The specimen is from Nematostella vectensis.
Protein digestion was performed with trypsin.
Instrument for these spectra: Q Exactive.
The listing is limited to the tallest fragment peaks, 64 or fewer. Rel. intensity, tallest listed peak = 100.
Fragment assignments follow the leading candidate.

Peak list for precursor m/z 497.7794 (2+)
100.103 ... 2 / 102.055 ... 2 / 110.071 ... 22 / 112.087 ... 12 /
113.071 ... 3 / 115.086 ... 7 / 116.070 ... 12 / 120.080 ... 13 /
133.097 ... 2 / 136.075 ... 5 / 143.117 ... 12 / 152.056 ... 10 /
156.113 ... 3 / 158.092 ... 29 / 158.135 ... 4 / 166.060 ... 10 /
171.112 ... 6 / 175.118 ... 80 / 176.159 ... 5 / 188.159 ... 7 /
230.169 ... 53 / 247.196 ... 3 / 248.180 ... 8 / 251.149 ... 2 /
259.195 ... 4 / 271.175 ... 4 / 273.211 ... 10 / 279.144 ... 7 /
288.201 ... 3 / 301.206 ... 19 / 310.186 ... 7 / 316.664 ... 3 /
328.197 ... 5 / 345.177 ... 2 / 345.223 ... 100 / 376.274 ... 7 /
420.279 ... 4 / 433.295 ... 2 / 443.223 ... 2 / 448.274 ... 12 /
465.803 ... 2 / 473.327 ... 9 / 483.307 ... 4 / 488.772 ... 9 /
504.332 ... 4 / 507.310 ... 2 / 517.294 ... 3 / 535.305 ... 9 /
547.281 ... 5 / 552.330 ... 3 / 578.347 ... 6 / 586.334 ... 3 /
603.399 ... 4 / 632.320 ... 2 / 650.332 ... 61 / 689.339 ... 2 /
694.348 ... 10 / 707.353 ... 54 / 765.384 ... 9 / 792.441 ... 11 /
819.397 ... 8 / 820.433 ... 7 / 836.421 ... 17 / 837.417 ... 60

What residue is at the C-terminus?
It is arginine (R).

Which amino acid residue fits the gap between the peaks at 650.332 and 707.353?
Difference 57.021, in line with glycine (G) (residue mass 57.021).

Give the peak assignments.
immonium R-NH3	112.087
immonium F	120.080
int(GL-CO)	143.117
y1-NH3	158.092
int(GL)	171.112
y1	175.118
intact tag	230.169
y2-NH3	271.175
a1	273.211
y2	288.201
b1	301.206
y3-NH3	328.197
y3	345.223
a2	420.279
y4-NH3	443.223
b2	448.274
precursor-H2O(2+)	488.772
a3	507.310
b3-H2O	517.294
b3	535.305
y5	547.281
b4-H2O	632.320
b4	650.332
b5-H2O	689.339
y6	694.348
b5	707.353
a6	792.441
b6	820.433

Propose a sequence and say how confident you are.
[+229.1629]-AFSDGLR - 99%

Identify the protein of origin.
Uncharacterized protein (NEMVEDRAFT_v1g127195, A7SQ85), residues 163 to 169.